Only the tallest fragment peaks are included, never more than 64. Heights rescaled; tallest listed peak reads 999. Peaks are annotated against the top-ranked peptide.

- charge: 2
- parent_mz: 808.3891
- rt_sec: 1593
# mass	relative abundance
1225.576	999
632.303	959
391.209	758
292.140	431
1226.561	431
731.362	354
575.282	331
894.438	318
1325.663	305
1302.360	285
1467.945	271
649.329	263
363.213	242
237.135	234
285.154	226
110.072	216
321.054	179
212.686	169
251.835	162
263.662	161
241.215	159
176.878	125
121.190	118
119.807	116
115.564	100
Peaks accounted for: 110.072 (immonium H), 237.135 (int HV), 292.140 (b3), 363.213 (a4), 391.209 (b4), 575.282 (y5), 632.303 (y6), 731.362 (y7), 894.438 (y8), 1225.576 (b12)
Likeliest peptide: GPHVTTEYVGPSSER
Confidence in the match: 99%
Modifications: none; Formula: C69H106N20O25; Monoisotopic mass: 1614.7638 Da; Intensity explained: 61%; Protein match: Thrombospondin-2 (THBS2, P35442); Taxon: Homo sapiens; Neutral mass: 1614.764 Da; Stretches of unproven order: G1-H3, T5-E7, P11-S12, S13-R15

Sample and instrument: The analysed material came from Homo sapiens. Frag. method: HCD.